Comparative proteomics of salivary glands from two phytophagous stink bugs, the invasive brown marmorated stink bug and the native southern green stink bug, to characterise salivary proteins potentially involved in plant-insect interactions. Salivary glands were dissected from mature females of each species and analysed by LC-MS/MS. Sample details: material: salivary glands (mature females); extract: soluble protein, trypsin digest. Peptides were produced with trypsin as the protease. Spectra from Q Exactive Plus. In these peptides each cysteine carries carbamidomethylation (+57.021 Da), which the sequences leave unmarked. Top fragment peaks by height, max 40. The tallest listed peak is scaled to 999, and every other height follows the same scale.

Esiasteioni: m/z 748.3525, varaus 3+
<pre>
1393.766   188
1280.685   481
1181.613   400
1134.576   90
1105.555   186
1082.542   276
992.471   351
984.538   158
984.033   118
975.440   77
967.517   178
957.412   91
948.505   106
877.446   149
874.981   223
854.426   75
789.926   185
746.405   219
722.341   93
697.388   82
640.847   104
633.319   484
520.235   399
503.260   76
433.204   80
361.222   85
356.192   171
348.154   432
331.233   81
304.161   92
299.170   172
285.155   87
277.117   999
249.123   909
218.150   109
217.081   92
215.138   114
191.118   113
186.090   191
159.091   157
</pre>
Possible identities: {"ELSEADTQTYLDMILSEER": 0.99}
PTMs: none | Chemical formula: C94H151N23O38S | Error: +2.0 ppm | Precursor neutral mass: 2242.036 Da
Peaks accounted for: y2 at 304.161 | y3 at 433.204 | y4 at 520.235 | y5 at 633.319 | y6 at 746.405 | y7 at 877.446 | y8 at 992.471 | y9 at 1105.555 | b9-H2O at 957.412 | a2 at 215.138